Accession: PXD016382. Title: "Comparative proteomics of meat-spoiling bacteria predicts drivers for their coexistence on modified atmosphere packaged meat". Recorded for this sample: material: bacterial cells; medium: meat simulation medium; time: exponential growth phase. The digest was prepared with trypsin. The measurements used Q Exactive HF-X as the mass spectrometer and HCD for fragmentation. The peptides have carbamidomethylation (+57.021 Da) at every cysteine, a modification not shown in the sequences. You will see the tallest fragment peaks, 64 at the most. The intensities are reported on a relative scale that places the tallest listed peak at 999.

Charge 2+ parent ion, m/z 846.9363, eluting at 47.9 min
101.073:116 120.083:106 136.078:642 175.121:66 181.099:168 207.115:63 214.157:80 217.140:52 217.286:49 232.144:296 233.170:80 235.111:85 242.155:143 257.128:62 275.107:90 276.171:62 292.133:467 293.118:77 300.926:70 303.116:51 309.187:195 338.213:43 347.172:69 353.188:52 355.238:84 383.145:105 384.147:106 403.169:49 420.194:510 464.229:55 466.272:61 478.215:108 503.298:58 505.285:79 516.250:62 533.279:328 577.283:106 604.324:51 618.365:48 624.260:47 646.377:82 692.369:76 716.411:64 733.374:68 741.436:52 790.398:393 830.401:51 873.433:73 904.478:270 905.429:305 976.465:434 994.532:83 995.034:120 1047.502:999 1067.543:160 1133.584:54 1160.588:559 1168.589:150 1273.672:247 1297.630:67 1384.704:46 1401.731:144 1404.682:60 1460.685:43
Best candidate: YQQLIAADGGVVMDGR
Reliability: 99%
PTMs: none; Molecular formula: C72H117N21O24S; Intensity explained: 69%; Backbone bonds with an ion: 13 of 15; Organism: Carnobacterium divergens; Precursor neutral mass: 1691.858 Da; Residues whose order the peaks leave open: Y1-Q2, G10-V11
Assigned peaks: 1047.502 -> y11; 136.078 -> imm. Y; 1160.588 -> y12; 420.194 -> b3; 292.133 -> b2; 976.465 -> y10; 790.398 -> y8; 533.279 -> b4; 905.429 -> y9; 232.144 -> y2; 1273.672 -> y13; 1401.731 -> y14; 242.155 -> internal QL; 101.073 -> imm. Q; 478.215 -> y4; 577.283 -> y5; 275.107 -> b2-NH3; 355.238 -> internal QLI; 214.157 -> internal QL-CO; 505.285 -> a4; 692.369 -> y14-H2O^2+; 347.172 -> y3; 733.374 -> y7; 175.121 -> y1; 257.128 -> internal QQ; 516.250 -> b4-NH3; 403.169 -> b3-NH3; 1384.704 -> y14-NH3
Probably mixed in: AYYETYGMNVNITR (2+, m/z 847.91): 235.111 -> b2; 276.171 -> y2; 503.298 -> y4; 716.411 -> y6; 904.478 -> y8; 1067.543 -> y9; 1168.589 -> y10; 1297.630 -> y11